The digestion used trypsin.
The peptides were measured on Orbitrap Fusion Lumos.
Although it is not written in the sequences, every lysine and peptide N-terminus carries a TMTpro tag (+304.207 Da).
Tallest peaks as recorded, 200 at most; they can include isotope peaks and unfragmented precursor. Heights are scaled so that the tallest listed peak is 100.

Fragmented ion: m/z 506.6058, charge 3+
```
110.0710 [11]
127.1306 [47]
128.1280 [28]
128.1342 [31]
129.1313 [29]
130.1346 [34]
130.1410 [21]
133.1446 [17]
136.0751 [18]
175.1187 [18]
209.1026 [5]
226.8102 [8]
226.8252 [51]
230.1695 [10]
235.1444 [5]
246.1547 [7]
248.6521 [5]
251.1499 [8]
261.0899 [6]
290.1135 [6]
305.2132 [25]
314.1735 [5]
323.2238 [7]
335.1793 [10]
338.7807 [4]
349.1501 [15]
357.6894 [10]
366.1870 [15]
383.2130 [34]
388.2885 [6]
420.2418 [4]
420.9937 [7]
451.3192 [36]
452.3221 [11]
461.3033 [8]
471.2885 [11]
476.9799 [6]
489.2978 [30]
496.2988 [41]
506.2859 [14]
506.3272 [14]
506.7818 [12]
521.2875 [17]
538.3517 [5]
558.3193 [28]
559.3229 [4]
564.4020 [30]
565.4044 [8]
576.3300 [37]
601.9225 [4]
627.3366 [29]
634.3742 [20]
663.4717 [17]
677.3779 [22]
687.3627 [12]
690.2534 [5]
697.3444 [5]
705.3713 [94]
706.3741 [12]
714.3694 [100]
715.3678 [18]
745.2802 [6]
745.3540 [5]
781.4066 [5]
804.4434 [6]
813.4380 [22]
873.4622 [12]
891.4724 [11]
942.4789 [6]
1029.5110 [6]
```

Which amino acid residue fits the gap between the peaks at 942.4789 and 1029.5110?
Subtraction gives 87.0321, which matches the residue mass of serine (S) (87.0320).

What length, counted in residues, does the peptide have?
It has 11 residues.

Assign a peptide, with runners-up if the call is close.
PSSEVSMIHAR
Certainty: 99%

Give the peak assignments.
110.07 is Imm-H; 127.13 is tag reporter; 128.13 is tag reporter; 128.13 is tag reporter; 129.13 is tag reporter; 130.13 is tag reporter; 130.14 is tag reporter; 133.14 is tag reporter; 175.12 is y1; 209.10 is int HA; 246.15 is y2; 248.65 is y4++; 251.15 is int IH; 305.21 is cleaved tag; 314.17 is y5++; 357.69 is y6++; 366.19 is y3-NH3; 383.21 is y3; 461.30 is a2; 471.29 is b2-H2O; 489.30 is b2; 496.30 is y4; 558.32 is b3-H2O; 559.32 is b3-H2O iso1; 576.33 is b3; 627.34 is y5; 677.38 is a4; 687.36 is b4-H2O; 697.34 is y6-NH3; 705.37 is b4; 706.37 is b4 iso1; 714.37 is y6; 715.37 is y6 iso1; 804.44 is b5; 813.44 is y7; 873.46 is b6-H2O; 891.47 is b6; 942.48 is y8; 1029.51 is y9

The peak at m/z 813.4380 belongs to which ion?
m/z 813.4380: y7, the last 7 residues (VSMIHAR), charge 1+.